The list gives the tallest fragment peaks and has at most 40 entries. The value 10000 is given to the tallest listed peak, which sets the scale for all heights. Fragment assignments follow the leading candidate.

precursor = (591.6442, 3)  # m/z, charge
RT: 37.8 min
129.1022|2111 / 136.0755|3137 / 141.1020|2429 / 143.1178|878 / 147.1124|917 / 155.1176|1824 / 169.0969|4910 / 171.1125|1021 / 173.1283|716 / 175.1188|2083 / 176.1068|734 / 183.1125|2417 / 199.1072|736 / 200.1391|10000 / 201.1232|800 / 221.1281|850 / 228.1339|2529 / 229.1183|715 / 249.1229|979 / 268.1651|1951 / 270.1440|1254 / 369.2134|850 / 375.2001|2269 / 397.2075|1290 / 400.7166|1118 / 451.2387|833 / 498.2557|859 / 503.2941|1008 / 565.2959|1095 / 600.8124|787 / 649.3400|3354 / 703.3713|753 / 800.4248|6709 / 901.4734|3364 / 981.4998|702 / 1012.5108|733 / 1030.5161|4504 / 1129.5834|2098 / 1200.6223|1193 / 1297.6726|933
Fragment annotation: 141.1020 = internal-PA-28; 143.1178 = internal-AV-28; 169.0969 = internal-PA; 171.1125 = internal-AV; 175.1188 = y1; 199.1072 = internal-TP; 200.1391 = a2; 201.1232 = internal-VE-28; 221.1281 = internal-FT-28; 228.1339 = b2; 229.1183 = internal-VE; 249.1229 = internal-FT; 268.1651 = internal-PAV; 270.1440 = internal-TPA; 369.2134 = internal-TPAV; 375.2001 = b3; 397.2075 = internal-PAVE; 400.7166 = y7^2; 451.2387 = y8^2; 498.2557 = internal-PAVET; 503.2941 = y4; 565.2959 = y10^2; 600.8124 = y11^2; 649.3400 = y12^2; 703.3713 = y6; 800.4248 = y7; 901.4734 = y8; 1012.5108 = y9-18; 1030.5161 = y9; 1129.5834 = y10; 1200.6223 = y11; 1297.6726 = y12
Suggested sequence: NLFTPAVETPAEKAER
ID confidence: secure, 99%
Lower-ranked matches: none
Modifications: none | Elemental formula: C78H125N21O26 | Calculated mass: 1771.9105 Da | Precursor error: +0.2 ppm | Share of listed intensity explained: 84% | Cleavages seen: 11 of 15 | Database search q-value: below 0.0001 | Protein's organism: Phaeodactylum tricornutum | Observed mass: 1771.911 Da | Residues the ladder does not order: N1-L2, A11-E12, K13-E15

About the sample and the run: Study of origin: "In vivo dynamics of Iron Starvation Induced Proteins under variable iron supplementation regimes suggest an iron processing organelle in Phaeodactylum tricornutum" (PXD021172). Species of origin: Phaeodactylum tricornutum. Sample details: material: cells. The proteins had been digested by trypsin. Source instrument: Q Exactive Plus.